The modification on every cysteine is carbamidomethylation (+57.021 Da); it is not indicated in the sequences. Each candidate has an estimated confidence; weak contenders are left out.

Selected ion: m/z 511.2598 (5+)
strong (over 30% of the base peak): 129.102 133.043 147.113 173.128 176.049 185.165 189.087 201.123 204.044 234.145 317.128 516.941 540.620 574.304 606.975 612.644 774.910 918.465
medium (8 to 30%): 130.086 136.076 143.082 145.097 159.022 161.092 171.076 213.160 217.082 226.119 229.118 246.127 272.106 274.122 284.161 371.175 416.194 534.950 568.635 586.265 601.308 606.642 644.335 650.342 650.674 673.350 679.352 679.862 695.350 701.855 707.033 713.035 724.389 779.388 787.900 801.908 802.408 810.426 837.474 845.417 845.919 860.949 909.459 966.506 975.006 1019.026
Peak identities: 129.102 y1-18; 130.086 y1-17; 133.043 C(cam) immonium; 147.113 y1; 161.092 internal-TS-28; 171.076 internal-TS-18; 173.128 internal-VT-28; 176.049 a1; 185.165 internal-LV-28; 189.087 internal-TS; 201.123 internal-VT; 204.044 b1; 213.160 internal-LV; 217.082 internal-DT; 229.118 internal-LD; 234.145 y2; 317.128 b2; 416.194 b3; 516.941 y14(3+); 540.620 y15(3+); 574.304 y16(3+); 586.265 b5-18; 612.644 y17(3+); 650.342 y18(3+); 679.352 y19(3+); 679.862 y12-18(2+); 695.350 y6-17; 713.035 y20(3+); 724.389 y13(2+); 774.910 y14(2+); 801.908 y15-17(2+); 802.408 y15-17(2+)+i; 810.426 y15(2+); 860.949 y16(2+); 909.459 y17-18(2+); 918.465 y17(2+); 975.006 y18(2+)
Candidates, best first:
1. [Carbamyl]-CLVTSLDTATAGHGRRTQHNVSK | 0.90
Formula: C103H174N38O36S | Precursor error: -1.9 ppm | Share of listed intensity explained: 74% | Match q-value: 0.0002 | Neutral mass: 2551.263 Da | Order not shown by the fragments: A11-V21

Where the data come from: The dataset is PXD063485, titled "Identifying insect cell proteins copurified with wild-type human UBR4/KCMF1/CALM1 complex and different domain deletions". The sample derives from Trichoplusia ni. Experimental condition: strain: High Five cells; material: purified recombinant human UBR4/KCMF1/CALM1 complex with copurified insect proteins; extract: HisTrap affinity and size-exclusion purification. The digesting enzyme was trypsin. The peptide ions were fragmented by HCD; the mass spectrometer was Orbitrap Exploris 480.